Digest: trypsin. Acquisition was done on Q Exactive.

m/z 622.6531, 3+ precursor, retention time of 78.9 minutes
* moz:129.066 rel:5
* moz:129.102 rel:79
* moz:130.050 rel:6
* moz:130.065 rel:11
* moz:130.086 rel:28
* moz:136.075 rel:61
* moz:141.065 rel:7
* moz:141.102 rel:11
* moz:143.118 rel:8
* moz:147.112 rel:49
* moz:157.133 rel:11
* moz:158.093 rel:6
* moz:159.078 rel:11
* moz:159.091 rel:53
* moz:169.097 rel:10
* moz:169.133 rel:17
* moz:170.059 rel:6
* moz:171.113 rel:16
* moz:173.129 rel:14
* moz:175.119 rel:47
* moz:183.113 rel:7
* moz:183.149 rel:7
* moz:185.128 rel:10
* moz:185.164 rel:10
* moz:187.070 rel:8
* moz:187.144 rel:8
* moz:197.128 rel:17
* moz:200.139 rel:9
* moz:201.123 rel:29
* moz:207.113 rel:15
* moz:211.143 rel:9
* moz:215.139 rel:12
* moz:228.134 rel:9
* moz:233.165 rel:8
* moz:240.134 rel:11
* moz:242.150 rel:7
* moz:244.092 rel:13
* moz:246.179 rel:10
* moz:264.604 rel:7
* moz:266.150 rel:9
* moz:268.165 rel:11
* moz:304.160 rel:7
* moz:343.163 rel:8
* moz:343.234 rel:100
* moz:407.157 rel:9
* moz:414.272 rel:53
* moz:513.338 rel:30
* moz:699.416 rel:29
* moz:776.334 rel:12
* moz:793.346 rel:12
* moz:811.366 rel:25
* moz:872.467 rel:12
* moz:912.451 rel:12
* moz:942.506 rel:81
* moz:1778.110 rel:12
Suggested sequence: EKYENFIGGEWVAPVK
Certainty: very high, 99%
Next best: none
Modifications: none
Formula: C88H128N20O25
Mass error: +0.8 ppm
Explained intensity: 70%
Cleavages seen: 8 of 15
Precursor neutral mass: 1864.937 Da
Residues whose order the peaks leave open: E1-F6, G8-E10
Peak annotations:
ion	m/z
y1	147.112
y2	246.179
y3	343.234
y4	414.272
y5	513.338
y6	699.416
y9	942.506
b6	811.366
y1-H2O	129.102
y1-NH3	130.086
b2-H2O	240.134
b6-H2O	793.346
int. AP-CO	141.102
int. IG-CO	143.118
int. GE-CO	159.078
int. AP	169.097
int. PV-CO	169.133
int. IG	171.113
int. GE	187.070
int. PV	197.128
int. IGG	228.134
int. EN	244.092
int. VAP	268.165
int. YEN	407.157
imm(Y)	136.075
imm(W)	159.091